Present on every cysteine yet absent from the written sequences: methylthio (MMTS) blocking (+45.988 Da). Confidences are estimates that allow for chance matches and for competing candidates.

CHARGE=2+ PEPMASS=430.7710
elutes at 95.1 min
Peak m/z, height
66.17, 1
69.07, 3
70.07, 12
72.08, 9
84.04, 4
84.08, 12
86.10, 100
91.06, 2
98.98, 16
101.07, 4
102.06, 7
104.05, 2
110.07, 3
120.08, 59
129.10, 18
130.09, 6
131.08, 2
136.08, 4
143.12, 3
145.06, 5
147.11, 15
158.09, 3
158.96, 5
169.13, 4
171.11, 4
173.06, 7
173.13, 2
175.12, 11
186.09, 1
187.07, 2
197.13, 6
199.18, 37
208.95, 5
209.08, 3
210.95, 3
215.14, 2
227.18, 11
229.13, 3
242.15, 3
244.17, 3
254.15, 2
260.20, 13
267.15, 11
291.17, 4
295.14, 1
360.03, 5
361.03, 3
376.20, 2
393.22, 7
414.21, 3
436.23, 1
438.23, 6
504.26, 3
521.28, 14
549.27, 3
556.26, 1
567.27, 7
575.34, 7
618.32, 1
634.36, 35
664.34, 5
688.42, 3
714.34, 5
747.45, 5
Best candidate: IIIQAFR
Chance of being right: 0.98
Modified residues: none
Calculated mass: 859.5280 Da
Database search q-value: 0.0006
Protein: Serine/threonine-protein kinase TOR1 (TOR1, P35169)
Location: 564-570
Precursor neutral mass: 859.527 Da
Order not fixed by the main ion series: A5-F6
Explained peaks: y1 = 175.12, y3 = 393.22, y4 = 521.28, y5 = 634.36, y6 = 747.45, b2 = 227.18, y1-NH3 = 158.09, y3-NH3 = 376.20, y4-NH3 = 504.26, a2 = 199.18, int. IQ = 242.15, immonium Q-NH3 = 84.04, immonium L/I = 86.10, immonium Q = 101.07, immonium F = 120.08
Looks chimeric with: FFEFGSK, 2+, precursor 431.21. Ions: y1 = 147.11, y3 = 291.17, b2 = 295.14, y4 = 438.23, y5 = 567.27, y6 = 714.34

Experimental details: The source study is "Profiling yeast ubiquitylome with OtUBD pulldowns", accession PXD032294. This sample is of Saccharomyces cerevisiae origin. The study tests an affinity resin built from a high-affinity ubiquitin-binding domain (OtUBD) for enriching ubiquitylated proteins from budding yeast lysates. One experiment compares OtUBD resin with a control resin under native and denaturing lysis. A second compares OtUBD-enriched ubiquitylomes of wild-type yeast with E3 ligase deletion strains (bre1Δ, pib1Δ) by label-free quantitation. The sample: material: whole cell lysate, affinity pulldown eluate; medium: YPD; time: mid-exponential phase. The proteins had been digested by trypsin. Instrument | Q Exactive.